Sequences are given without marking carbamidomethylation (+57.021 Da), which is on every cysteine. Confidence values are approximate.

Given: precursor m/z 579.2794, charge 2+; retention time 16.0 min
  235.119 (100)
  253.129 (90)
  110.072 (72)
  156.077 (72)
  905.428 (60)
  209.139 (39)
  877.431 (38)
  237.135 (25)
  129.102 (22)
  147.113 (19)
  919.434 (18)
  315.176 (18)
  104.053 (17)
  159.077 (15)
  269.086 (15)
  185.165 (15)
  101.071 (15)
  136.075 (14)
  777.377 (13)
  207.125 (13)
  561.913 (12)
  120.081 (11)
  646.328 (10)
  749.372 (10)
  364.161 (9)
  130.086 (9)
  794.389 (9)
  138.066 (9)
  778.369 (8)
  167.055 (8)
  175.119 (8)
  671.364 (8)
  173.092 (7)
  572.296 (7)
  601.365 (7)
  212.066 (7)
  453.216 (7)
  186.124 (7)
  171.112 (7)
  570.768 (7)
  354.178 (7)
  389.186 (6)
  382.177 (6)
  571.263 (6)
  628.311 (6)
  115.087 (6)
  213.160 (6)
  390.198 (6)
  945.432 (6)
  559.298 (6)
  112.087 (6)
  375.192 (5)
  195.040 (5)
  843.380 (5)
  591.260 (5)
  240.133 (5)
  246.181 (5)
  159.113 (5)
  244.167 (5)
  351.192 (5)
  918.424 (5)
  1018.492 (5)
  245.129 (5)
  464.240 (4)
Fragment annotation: 156.077 y1, 253.129 y2, 843.380 y7, 159.077 b2, 315.176 b3, 559.298 b5, 646.328 b6, 777.377 b7, 389.186 b7^2, 905.428 b8, 453.216 b8^2, 138.066 y1-H2O, 235.119 y2-H2O, 364.161 y3-NH3, 628.311 b6-H2O, 749.372 a7, 877.431 a8, 570.768 precursor-NH3^2, 245.129 int(PF), 591.260 int(PFSMQ), 101.071 immonium Q, 104.053 immonium M, 110.072 immonium H, 112.087 immonium R-NH3, 120.081 immonium F
Candidates, best first:
1) ASRPFSMQPH: 99%
PTMs: none | Elemental formula: C50H76N16O14S | Theoretical neutral mass: 1156.5448 Da | Error: -0.4 ppm | Intensity explained: 62% | Backbone bonds with an ion: 7 of 9 | Species: Salmo salar

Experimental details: Source organism: Salmo salar. Naive Atlantic salmon were challenged with the amoeba Paramoeba perurans, the cause of amoebic gill disease, and gill and serum were sampled from unchallenged controls and at 2, 3, 4, 7, 9, 11 and 14 days post-inoculation (four fish per timepoint). Label-free proteomics compared each timepoint with naive controls to characterise the early host immune response. This deposit holds serum runs only. Conditions of this sample: material: blood serum. Protease for the digest: trypsin. These are HCD spectra acquired on Q Exactive.